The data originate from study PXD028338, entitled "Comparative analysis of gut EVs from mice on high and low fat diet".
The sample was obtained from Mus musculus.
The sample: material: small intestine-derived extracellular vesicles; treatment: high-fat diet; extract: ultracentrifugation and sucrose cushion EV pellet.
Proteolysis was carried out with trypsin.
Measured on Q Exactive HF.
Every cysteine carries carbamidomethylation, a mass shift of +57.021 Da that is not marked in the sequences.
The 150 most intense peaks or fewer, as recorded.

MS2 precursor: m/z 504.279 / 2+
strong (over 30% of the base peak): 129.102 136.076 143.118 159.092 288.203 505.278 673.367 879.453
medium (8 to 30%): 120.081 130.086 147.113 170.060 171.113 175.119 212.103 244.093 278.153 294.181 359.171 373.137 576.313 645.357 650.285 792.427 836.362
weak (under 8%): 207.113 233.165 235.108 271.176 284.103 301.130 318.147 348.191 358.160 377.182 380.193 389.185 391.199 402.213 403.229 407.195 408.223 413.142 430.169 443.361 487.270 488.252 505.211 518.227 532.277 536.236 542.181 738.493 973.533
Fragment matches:
175.119  y1 +R
288.203  y2 +I
403.229  y3 +D
532.277  y4 +E
645.357  y5 +L
792.427  y6 +F
879.453  y7 +S
271.176  y2-NH3
408.223  b7-H2O^2+
348.191  internal SFL
358.160  internal LED
120.081  F immonium
Proposed peptide: KSFLEDIR
Chance of being right: 99%
Mods: none
Elemental formula: C45H74N12O14
Calculated monoisotopic mass: 1006.5447 Da
Backbone bonds with an ion: 7 of 7
Species: Mus musculus
Order not fixed by the main ion series: none